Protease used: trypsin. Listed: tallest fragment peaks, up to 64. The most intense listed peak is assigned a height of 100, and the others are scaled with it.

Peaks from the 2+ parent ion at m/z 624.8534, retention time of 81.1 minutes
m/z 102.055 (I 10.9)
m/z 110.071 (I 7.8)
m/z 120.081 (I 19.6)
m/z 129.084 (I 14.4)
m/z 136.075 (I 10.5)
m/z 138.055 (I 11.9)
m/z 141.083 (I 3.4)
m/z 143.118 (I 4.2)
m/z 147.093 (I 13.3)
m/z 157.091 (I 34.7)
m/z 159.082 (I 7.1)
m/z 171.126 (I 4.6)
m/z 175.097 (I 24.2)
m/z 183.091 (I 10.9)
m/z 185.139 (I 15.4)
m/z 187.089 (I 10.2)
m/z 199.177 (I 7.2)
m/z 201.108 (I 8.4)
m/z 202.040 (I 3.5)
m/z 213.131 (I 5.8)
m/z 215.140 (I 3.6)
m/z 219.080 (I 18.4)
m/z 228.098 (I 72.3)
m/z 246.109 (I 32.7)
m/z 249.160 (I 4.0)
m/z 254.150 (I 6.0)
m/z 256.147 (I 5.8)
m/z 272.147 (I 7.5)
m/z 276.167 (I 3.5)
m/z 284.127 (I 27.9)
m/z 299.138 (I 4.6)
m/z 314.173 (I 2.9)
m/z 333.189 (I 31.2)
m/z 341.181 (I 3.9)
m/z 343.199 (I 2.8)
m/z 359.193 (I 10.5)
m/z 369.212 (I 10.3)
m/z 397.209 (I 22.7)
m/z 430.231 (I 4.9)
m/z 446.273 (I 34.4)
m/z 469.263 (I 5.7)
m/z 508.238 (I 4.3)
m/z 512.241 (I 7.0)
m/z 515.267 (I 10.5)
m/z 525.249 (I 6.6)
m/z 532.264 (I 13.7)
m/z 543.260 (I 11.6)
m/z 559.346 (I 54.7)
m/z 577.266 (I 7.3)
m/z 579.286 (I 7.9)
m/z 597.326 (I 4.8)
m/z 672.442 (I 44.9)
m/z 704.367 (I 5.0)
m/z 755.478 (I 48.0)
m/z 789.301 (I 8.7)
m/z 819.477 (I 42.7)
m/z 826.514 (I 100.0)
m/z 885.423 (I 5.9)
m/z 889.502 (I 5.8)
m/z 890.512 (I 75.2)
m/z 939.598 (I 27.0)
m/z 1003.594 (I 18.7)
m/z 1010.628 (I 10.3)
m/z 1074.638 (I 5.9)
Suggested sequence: SSALAM(+15.99)ILLGTR (prob. 99%)
Chemical formula: C53H97N15O17S
Calculated mass: 1247.6908 Da
Cleavages seen: 8 of 11
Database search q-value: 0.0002
Termini: one end was not made by the enzyme
Residues the ladder does not order: T11-R12
Explained peaks: {"219.080": "internal AM(+15.99)", "228.098": "b3-H2O", "246.109": "b3", "276.167": "y2", "333.189": "y3", "341.181": "b4-H2O", "343.199": "internal SALA", "359.193": "b4", "430.231": "b5", "446.273": "y4", "577.266": "b6", "672.442": "y6", "755.478": "y7-CH4SO", "819.477": "y7", "826.514": "y8-CH4SO", "890.512": "y8", "939.598": "y9-CH4SO", "1003.594": "y9", "1074.638": "y10"}